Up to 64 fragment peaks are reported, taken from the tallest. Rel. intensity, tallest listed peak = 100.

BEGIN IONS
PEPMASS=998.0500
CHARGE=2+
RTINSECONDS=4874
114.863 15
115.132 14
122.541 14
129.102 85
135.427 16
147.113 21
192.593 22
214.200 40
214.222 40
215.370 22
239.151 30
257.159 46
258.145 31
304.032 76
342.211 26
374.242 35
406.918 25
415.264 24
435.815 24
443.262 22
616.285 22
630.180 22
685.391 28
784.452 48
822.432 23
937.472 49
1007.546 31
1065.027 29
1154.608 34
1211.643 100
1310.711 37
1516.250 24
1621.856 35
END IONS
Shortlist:
1. KQSVELVGFGKFETAVQK, probability 99%
Modifications: none | Molecular formula: C91H147N23O27 | Calculated monoisotopic mass: 1994.0837 Da | Precursor mass error: +0.9 ppm | Bond coverage: 9 of 17 | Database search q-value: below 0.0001
Fragment ions:
129.102,y1-H2O+
147.113,y1+
239.151,b2-H2O+
257.159,b2+
258.145,y2-NH3+
374.242,y3+
415.264,a4+
443.262,b4+
685.391,b6+
784.452,b7+
822.432,y7+
1007.546,y9+
1154.608,y10+
1211.643,y11+
1310.711,y12+
1621.856,b15+

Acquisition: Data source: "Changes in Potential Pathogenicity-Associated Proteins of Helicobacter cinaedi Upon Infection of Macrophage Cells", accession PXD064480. Organism: Helicobacter cinaedi CCUG 18818 = ATCC BAA-847. Protease: trypsin. Note that the instrument was Q Exactive HF.